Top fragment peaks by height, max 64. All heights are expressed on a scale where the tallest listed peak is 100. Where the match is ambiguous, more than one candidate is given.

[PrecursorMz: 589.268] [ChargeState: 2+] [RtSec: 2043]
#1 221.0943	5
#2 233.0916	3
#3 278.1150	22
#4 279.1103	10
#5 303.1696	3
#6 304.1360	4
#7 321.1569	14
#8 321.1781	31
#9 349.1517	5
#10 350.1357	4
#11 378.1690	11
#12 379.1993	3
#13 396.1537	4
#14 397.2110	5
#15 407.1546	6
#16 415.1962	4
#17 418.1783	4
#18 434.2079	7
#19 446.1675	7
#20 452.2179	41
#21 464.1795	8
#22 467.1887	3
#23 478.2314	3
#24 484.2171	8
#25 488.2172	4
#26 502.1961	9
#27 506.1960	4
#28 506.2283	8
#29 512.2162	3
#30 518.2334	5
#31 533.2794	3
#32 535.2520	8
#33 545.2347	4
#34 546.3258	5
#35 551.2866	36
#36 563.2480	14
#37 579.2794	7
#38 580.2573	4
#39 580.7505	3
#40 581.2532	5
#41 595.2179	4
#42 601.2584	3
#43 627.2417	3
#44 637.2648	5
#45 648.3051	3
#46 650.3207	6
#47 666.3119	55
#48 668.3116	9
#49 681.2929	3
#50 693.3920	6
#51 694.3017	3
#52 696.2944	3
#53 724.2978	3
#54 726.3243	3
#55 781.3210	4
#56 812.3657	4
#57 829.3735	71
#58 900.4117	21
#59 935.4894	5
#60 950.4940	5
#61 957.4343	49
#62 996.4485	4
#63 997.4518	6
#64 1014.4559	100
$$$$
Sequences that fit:
#1 YGGAYDVMSSK | confident, 99%
PTMs: none
Chemical formula: C51H76N12O18S
Intensity explained: 72%
Backbone bonds with an ion: 8 of 10
Protein match: Propionyl-CoA carboxylase beta chain, mitochondrial (PCCB, P05166)
Location: 435-445
Taxon: Homo sapiens
Precursor neutral mass: 1176.521 Da
Specificity: one end was not made by the enzyme
Fragment assignments: 221.0943 (b2), 278.1150 (b3), 303.1696 (y3-H2O), 321.1569 (a4), 321.1781 (y3), 349.1517 (b4), 350.1357 (int(AYD)), 378.1690 (int(YDV)), 407.1546 (int(GAYD)), 415.1962 (y7²⁺), 434.2079 (y4-H2O), 452.2179 (y4), 484.2171 (a5), 512.2162 (b5), 533.2794 (y5-H2O), 551.2866 (y5), 580.2573 (precursor-H2O²⁺), 580.7505 (precursor-NH3²⁺), 627.2417 (b6), 648.3051 (y6-H2O), 666.3119 (y6), 829.3735 (y7), 900.4117 (y8), 957.4343 (y9), 996.4485 (y10-H2O), 1014.4559 (y10)

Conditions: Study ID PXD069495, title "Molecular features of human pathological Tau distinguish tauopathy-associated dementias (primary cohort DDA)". The biological source of the sample is Homo sapiens. Experimental condition: material: cerebral cortex; clinical group: Alzheimer disease; extract: sarkosyl-insoluble fraction. The proteins underwent trypsin digestion. Measured on timsTOF Pro.